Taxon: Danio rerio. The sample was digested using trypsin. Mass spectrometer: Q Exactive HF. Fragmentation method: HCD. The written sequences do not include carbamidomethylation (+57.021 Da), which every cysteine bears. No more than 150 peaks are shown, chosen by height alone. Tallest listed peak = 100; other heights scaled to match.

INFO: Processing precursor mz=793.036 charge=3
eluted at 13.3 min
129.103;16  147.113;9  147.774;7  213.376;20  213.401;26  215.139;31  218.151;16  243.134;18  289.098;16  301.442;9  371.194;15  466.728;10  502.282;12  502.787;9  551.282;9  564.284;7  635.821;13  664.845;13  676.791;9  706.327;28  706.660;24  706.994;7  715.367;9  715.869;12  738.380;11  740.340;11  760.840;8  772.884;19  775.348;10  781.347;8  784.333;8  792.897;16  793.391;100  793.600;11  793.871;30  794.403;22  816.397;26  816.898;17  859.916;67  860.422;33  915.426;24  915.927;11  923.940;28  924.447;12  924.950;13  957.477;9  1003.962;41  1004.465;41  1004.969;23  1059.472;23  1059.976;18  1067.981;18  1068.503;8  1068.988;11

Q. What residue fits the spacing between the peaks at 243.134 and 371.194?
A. Delta = 128.060; match: glutamine (Q) (residue mass 128.059).

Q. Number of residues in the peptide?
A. Its length is 21 residues.

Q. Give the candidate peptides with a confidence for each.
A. LEQCQSSDTSQRPPSTVEEAK
Posterior probability: 0.99

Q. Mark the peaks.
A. 147.113 (y1 +K), 218.151 (y2 +A), 957.477 (y9), 664.845 (y12++ +SQR), 715.367 (y13++ +T), 772.884 (y14++ +D), 816.397 (y15++ +S), 859.916 (y16++ +S), 923.940 (y17++ +Q), 1003.962 (y18++ +C), 1067.981 (y19++ +Q), 243.134 (b2 +LE), 371.194 (b3 +Q), 129.103 (y1-H2O), 915.426 (y17-NH3++), 1059.472 (y19-NH3++), 215.139 (a2), 289.098 (internal-QC), 715.869 (y13++ 13C), 816.898 (y15++ 13C), 860.422 (y16++ 13C), 915.927 (y17-NH3++ 13C), 924.447 (y17++ 13C), 924.950 (y17++ 13C2), 1004.465 (y18++ 13C), 1004.969 (y18++ 13C2), 1059.976 (y19-NH3++ 13C)

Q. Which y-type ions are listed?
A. y1, y2, y9, y12, y13, y14, y15, y16, y17, y18 and y19.